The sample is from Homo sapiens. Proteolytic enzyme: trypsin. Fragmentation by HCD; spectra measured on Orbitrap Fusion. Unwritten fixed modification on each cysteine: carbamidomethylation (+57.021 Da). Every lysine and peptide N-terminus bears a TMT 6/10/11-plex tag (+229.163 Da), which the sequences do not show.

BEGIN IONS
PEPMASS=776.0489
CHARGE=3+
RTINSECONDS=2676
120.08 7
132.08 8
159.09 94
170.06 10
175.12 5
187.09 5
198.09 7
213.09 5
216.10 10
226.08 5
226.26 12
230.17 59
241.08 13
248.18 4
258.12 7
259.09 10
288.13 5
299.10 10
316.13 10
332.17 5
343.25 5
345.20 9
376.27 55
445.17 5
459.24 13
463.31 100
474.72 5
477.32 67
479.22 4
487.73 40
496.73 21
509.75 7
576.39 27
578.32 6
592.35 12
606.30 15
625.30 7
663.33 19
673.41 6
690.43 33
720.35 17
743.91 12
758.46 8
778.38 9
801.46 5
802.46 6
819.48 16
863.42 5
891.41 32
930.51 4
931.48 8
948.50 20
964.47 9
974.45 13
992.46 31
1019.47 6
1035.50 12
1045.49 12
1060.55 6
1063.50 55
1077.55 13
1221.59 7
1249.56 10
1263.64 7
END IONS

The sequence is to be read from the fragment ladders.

Precursor record: m/z 776.0489 | charge 3+ | neutral mass 2325.125 Da.

The y series goes from the C-terminus, and its starting value is water plus a proton (19.018):
y1 376.27: +357.25 = K(+229.16)
y2 463.31: +87.04 = S
y3 576.39: +113.08 = L/I
y4 690.43: +114.04 = N
y5 819.48: +129.05 = E
y7 1077.55: +258.07 = maybe E + E
y8 1263.64: +186.09 = W
Between the last y ion and the whole peptide (MH+): 1062.49 = a gap, not read here

b series | from N-terminus | start H+ (1.007):
b1 345.20: +344.19 = D with the terminal +229.16
b2 459.24: +114.04 = N
b3 606.30: +147.06 = F
b4 663.33: +57.03 = G
b5 720.35: +57.02 = G
b7 891.41: +171.06 = a gap, perhaps G + N
b8 992.46: +101.05 = T
b9 1063.50: +71.04 = A

These singly charged ions give only part of the sequence: DNFGG[gap 171.06]TAW[gap 258.07]ENLSK. Leu and Ile weigh the same, so both are written L.

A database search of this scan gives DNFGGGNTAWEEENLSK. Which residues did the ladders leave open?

171.06: GN, 171.064 by calculation
258.07: EE, 258.085 by calculation
Calculated mass 2325.128 Da; observed 2325.125 Da.

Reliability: 99%
Assigned peaks: {"imm. F": 120.08, "imm. W": 159.09, "int NT-H2O": 198.09, "int NT": 216.10, "intact tag": 230.17, "int EE-H2O": 241.08, "int AW": 258.12, "int EE": 259.09, "int WE-CO": 288.13, "int WE": 316.13, "b1+": 345.20, "y1+": 376.27, "int WEE": 445.17, "b2+": 459.24, "y2+": 463.31, "y3+": 576.39, "a3+": 578.32, "b3+": 606.30, "b4+": 663.33, "y4-NH3+": 673.41, "y4+": 690.43, "b5+": 720.35, "y5-H2O+": 801.46, "y5+": 819.48, "a7+": 863.42, "b7+": 891.41, "y6-H2O+": 930.51, "y6-NH3+": 931.48, "a8+": 964.47, "b8-H2O+": 974.45, "b8+": 992.46, "a9+": 1035.50, "b9-H2O+": 1045.49, "b9+": 1063.50, "y7+": 1077.55, "y8+": 1263.64}